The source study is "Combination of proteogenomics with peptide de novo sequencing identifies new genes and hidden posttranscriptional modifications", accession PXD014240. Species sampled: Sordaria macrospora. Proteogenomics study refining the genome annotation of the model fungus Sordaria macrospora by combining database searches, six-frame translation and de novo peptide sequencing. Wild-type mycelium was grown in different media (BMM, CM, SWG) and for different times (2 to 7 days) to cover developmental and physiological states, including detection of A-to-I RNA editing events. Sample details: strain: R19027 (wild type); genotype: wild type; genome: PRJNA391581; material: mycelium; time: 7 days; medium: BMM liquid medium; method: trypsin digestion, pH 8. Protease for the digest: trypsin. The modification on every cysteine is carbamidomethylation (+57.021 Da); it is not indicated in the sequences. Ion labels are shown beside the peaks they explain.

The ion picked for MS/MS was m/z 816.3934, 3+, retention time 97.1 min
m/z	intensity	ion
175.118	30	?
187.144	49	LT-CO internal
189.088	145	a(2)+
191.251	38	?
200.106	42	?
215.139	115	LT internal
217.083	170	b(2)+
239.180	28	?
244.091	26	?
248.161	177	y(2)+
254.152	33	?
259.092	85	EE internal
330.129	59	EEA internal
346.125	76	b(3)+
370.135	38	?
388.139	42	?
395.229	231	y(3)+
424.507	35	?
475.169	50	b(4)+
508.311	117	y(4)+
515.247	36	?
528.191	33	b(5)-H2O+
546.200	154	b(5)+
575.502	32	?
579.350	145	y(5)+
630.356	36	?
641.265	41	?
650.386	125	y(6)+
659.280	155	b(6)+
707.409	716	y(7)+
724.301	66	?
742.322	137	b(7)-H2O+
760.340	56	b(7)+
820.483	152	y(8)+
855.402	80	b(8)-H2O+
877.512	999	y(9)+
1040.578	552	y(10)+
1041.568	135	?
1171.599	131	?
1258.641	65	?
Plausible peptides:
* SEEEALTLANDSM[Oxidation]YGLGAALFTK [high]
Mods: oxidation on M13
Explained intensity: 84%
Protein's organism: Sordaria macrospora